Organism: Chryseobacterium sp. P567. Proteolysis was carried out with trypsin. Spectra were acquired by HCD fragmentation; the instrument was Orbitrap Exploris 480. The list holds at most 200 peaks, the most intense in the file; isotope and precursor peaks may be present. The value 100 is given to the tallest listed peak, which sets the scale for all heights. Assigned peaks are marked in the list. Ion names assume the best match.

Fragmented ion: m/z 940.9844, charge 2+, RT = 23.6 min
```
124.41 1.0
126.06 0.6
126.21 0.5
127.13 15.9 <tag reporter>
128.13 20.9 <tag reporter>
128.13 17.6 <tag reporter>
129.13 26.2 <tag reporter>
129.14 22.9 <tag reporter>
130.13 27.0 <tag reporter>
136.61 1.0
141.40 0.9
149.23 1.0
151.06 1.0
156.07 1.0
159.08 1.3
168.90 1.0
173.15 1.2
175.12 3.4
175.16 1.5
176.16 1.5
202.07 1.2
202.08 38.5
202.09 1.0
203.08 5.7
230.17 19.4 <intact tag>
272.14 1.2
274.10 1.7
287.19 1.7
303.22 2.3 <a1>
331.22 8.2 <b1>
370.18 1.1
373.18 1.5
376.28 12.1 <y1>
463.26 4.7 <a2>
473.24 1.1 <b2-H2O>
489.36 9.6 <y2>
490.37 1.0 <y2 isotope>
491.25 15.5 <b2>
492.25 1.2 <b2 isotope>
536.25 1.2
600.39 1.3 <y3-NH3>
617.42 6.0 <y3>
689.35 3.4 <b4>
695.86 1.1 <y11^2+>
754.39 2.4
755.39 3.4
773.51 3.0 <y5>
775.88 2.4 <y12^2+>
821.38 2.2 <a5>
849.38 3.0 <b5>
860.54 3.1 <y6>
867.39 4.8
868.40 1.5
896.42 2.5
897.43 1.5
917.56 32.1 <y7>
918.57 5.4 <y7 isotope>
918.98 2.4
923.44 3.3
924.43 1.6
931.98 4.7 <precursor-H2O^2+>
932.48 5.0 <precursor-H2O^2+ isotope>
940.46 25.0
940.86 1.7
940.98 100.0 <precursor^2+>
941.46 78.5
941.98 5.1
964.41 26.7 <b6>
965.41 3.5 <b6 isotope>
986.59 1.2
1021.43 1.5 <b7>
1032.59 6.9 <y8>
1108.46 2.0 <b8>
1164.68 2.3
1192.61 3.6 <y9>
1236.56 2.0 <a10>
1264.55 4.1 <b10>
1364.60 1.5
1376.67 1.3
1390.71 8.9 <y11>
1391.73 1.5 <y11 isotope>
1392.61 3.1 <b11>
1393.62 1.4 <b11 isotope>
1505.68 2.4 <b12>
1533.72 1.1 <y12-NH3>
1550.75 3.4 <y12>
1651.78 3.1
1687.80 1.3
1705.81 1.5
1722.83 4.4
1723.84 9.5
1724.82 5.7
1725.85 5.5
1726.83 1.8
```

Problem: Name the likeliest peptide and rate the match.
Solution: [+229.1629]-TC[+57.0215]PTC[+57.0215]N[+0.9840]GSGVQLK[+229.1629]
P(correct): 0.99
Other contenders: none

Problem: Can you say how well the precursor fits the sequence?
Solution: Calc. m/z 940.9842, error +0.3 ppm.

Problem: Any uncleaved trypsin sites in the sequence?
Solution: No missed cleavages.